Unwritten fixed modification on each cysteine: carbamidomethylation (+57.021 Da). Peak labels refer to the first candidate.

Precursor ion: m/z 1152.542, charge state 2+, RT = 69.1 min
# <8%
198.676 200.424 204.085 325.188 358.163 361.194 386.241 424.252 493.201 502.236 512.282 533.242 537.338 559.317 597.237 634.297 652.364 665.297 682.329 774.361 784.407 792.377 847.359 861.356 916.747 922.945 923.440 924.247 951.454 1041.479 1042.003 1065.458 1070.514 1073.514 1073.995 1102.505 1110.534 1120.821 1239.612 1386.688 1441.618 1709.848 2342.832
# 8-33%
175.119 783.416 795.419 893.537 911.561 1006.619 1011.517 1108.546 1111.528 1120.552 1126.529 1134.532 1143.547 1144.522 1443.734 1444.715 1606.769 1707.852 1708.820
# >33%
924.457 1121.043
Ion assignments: 175.119 y1 +R, 559.317 y5, 783.416 y7 +SH, 1011.517 y9 +LD, 1126.529 y10 +D, 1239.612 y11 +I, 1386.688 y12 +F, 1443.734 y13 +G, 1606.769 y14 +Y, 1707.852 y15 +T, 922.945 y16++ +H, 951.454 y17++ +G, 1073.514 y19++ +PM[+15.9949], 597.237 b6, 861.356 b8 +TY, 1065.458 b10 +GF, 1108.546 y10-H2O, 533.242 b6-CH4SO, 1143.547 parent-H2O++, 923.440 y16++ M+1
Candidate peptides:
1. TGPM[+15.9949]GHTYGFIDLDSHAEALR | 99%
Theoretical neutral mass: 2303.0641 Da; Intensity explained: 28%; Bonds covered: 13 of 20; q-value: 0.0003; Measured neutral mass: 2303.069 Da; Residues whose order the peaks leave open: T1-G2, P3-M4, L13-D14, S15-H16, A17-L20

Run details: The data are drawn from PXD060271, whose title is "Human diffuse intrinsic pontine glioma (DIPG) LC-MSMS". The material is from Homo sapiens. Whole cell lysates pulled down with anti-Flag affinity gel; eluates run on SDS-PAGE, Coomassie-stained, all bands excised and in-gel digested; LC-MS/MS on Q Exactive HF; proteins searched against human UniProt at 1% FDR. Recorded for this sample: material: cells; extract: anti-Flag immunoprecipitation. The digest was prepared with trypsin. Acquisition details: instrument Q Exactive HF, fragmentation HCD.